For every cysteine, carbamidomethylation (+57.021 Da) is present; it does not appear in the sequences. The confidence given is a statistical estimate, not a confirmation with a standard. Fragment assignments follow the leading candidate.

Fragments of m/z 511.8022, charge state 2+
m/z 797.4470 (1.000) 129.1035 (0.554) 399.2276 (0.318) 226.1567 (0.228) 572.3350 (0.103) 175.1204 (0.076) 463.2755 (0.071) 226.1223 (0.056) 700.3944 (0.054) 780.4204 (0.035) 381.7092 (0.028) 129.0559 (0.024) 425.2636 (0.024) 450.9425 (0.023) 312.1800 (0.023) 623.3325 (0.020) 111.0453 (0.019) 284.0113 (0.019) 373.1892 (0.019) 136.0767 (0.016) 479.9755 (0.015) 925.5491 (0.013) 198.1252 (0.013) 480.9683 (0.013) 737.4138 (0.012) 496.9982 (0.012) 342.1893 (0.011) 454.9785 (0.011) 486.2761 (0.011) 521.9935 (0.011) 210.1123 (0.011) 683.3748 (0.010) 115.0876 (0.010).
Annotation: y1 +R 175.1204, y2 +H 312.1800, y3 +L 425.2636, y4 +F 572.3350, y5 +Q 700.3944, y6 +P 797.4470, y6++ 399.2276, y7 +K 925.5491, y7++ 463.2755, b2 +PK 226.1567, y5-NH3++ 342.1893, y6-NH3 780.4204, int PQ-CO 198.1252, int PQ 226.1223, int PQF 373.1892, int PQFL 486.2761, int PQFLH 623.3325
Suggested sequence: PKPQFLHR - 0.99
PTMs: none | Chemical formula: C48H75N15O10 | Error: +7.5 ppm | Cleavages seen: 7 of 7 | Order not fixed by the main ion series: none

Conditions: Sample origin: Homo sapiens. Fragmentation method: HCD.